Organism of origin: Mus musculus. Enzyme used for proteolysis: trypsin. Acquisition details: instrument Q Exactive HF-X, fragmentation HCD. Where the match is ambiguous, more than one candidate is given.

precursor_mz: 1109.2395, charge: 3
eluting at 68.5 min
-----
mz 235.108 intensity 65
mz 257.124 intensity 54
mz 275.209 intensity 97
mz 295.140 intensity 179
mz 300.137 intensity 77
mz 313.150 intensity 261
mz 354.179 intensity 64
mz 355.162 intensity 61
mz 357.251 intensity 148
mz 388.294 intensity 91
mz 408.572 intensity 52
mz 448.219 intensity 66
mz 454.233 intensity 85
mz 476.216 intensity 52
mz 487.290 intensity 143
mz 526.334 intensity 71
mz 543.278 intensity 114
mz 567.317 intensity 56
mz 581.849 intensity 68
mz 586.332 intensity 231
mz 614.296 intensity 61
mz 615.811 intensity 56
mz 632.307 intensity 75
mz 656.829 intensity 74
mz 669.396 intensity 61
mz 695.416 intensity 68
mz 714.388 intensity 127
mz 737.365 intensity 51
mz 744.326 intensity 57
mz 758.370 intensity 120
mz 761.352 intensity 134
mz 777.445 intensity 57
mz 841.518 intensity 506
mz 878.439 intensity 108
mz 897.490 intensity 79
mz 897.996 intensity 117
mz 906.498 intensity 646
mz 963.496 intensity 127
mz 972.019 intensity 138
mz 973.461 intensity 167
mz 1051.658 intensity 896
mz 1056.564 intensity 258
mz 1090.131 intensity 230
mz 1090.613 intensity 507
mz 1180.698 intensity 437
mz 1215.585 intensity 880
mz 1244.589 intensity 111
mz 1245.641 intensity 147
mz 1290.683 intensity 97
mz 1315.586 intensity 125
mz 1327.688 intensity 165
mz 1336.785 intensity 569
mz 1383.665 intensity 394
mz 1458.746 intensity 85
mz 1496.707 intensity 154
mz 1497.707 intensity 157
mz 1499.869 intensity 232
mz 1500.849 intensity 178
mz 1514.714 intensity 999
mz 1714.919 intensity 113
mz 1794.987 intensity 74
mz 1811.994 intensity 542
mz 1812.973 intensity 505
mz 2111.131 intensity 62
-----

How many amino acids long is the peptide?
Residues: 31.

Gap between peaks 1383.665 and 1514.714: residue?
A gap of 131.049 fits methionine (M), residue mass 131.040.

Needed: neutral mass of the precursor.
(m/z − 1.00728) × 3 = 3324.697 Da.

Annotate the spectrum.
275.209 is y2, 295.140 is PNT-H2O internal, 300.137 is PAM internal, 313.150 is PNT internal, 355.162 is b3-H2O, 388.294 is y3, 454.233 is PQEV internal, 476.216 is PNTY internal, 526.334 is y9++, 543.278 is b5, 567.317 is PQEVL internal, 581.849 is y10-H2O++, 632.307 is PNTYGV internal, 656.829 is b13++, 758.370 is b7, 841.518 is y7, 897.490 is y16-H2O++, 897.996 is y16-NH3++, 906.498 is y16++, 963.496 is y17-NH3++, 972.019 is y17++, 973.461 is b10, 1051.658 is y9, 1180.698 is y10, 1215.585 is b12, 1336.785 is y12, 1383.665 is b14, 1496.707 is b15-H2O, 1497.707 is b15-NH3, 1499.869 is y13, 1514.714 is b15, 1714.919 is y15, 1794.987 is y16-NH3, 1811.994 is y16, 2111.131 is y19

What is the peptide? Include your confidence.
1) KDEGLTNGGTLEPAMPNTYGVEPLPQEVLKK (very high, 99%)

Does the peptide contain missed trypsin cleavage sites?
The missed-cleavage count is 2, with no cut after K1 and K30.

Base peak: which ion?
m/z 1514.714 is identified as b15, representing the first 15 residues (KDEGLTNGGTLEPAM), charge 1+.